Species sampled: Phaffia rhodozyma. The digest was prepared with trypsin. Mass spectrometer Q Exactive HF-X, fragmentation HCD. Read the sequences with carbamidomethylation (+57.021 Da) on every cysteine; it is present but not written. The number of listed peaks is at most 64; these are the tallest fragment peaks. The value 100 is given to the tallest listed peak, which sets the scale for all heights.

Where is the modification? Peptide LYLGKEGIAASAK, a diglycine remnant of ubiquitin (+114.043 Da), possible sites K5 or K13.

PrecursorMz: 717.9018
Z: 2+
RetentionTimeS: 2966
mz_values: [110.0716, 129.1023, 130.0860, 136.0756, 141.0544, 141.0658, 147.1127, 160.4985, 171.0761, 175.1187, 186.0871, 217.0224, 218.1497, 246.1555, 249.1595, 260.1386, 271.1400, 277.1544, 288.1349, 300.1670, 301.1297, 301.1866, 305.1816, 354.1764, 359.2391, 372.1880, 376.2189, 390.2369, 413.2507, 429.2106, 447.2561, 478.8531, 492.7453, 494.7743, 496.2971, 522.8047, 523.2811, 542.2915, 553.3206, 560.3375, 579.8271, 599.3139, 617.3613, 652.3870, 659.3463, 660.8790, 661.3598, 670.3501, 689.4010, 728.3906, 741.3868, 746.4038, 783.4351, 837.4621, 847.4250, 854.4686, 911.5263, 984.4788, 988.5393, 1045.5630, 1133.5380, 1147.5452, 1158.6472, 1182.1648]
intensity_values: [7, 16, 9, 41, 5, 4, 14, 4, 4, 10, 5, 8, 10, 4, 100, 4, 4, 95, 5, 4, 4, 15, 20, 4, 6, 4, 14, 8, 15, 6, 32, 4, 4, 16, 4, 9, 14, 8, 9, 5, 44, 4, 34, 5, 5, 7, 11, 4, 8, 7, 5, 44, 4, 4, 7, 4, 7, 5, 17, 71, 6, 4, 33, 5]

Position of the modification: K5. Written out: LYLGK(+114.04)EGIAASAK. The observation of y3 at 305.1816, y7 at 617.3613 and y8 at 746.4038 is consistent with K5 and inconsistent with K13.

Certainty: 99%
Marked peaks:
129.10	y1-H2O
130.09	y1-NH3
136.08	imm. Y
147.11	y1
218.15	y2
249.16	a2
277.15	b2
300.17	int(GK(+114.04))
305.18	y3
354.18	int(K(+114.04)E-H2O)
372.19	int(K(+114.04)E)
376.22	y4
390.24	b3
413.25	int(LGK(+114.04))
429.21	int(GK(+114.04)E)
447.26	b4
494.77	b8++
523.28	y10++
542.29	int(LGK(+114.04)E)
560.34	y6
579.83	y11++
617.36	y7
661.36	y12++
689.40	b5
728.39	y8-H2O
746.40	y8
988.54	b8
1045.56	y10
1158.65	y11